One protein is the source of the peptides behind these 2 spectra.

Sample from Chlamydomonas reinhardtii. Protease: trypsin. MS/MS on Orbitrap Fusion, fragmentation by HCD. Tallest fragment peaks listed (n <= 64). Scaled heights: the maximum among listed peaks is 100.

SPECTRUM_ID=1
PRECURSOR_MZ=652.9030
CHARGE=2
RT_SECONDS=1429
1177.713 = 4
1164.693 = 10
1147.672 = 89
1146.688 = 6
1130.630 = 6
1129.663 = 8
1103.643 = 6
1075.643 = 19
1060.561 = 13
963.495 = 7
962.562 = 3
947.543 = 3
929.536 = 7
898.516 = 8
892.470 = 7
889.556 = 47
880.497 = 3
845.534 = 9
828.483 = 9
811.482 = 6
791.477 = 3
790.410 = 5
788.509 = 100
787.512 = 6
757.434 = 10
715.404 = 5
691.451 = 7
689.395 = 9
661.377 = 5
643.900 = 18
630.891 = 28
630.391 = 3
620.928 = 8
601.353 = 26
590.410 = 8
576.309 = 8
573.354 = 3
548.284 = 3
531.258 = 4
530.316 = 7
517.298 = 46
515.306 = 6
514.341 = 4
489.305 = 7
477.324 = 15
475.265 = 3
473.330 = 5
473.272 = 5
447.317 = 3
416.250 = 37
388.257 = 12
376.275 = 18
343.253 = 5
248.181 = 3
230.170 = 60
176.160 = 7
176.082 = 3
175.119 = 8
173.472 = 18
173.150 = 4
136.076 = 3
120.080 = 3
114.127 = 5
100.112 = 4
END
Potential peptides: {"[TMT6plex]-WTPTLTK[TMT6plex]": 0.99}
Ions assigned: 788.509 y5; 230.170 whole tag; 889.556 y6; 517.298 b2; 416.250 b1; 376.275 y1; 643.900 parent-H2O++; 477.324 y2; 388.257 a1; 828.483 b5; 590.410 y3; 691.451 y4; 929.536 b6; 489.305 a2; 715.404 b4

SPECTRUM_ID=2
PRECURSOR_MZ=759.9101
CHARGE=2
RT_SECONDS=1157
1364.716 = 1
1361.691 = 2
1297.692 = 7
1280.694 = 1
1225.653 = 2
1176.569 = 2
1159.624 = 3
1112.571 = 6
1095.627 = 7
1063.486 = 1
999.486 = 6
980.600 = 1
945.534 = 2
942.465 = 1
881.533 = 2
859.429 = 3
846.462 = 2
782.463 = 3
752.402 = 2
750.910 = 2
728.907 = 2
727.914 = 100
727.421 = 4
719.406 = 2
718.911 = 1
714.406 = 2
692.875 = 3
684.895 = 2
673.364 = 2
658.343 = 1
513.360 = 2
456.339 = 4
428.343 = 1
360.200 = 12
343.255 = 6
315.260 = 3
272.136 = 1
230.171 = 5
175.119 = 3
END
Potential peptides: {"[TMT6plex]-LLGM[Oxidation]GEVVDANR": 0.99}
Ions assigned: 727.914 parent-CH4SO++; 360.200 y3; 1095.627 b9-CH4SO; 343.255 b1; 1112.571 y11-CH4SO; 999.486 y10-CH4SO; 230.171 whole tag; 456.339 b2; 859.429 y8; 782.463 b6-CH4SO; 315.260 a1; 175.119 y1; 1159.624 b9; 881.533 b7-CH4SO; 846.462 b6; 673.364 y6; 750.910 parent-H2O++; 1176.569 y11; 513.360 b3; 945.534 b7; 980.600 b8-CH4SO; 1063.486 y10; 942.465 y9-CH4SO; 428.343 a2; 272.136 y2-NH3

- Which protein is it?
  Transmembrane 9 superfamily member (CHLRE_01g024350v5, A8HQ21).

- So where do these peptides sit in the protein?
  LLGMGEVVDANR (82-93), WTPTLTK (215-221).

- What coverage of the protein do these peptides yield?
  Residues covered: 19; residues in the protein: 605; coverage: 3%.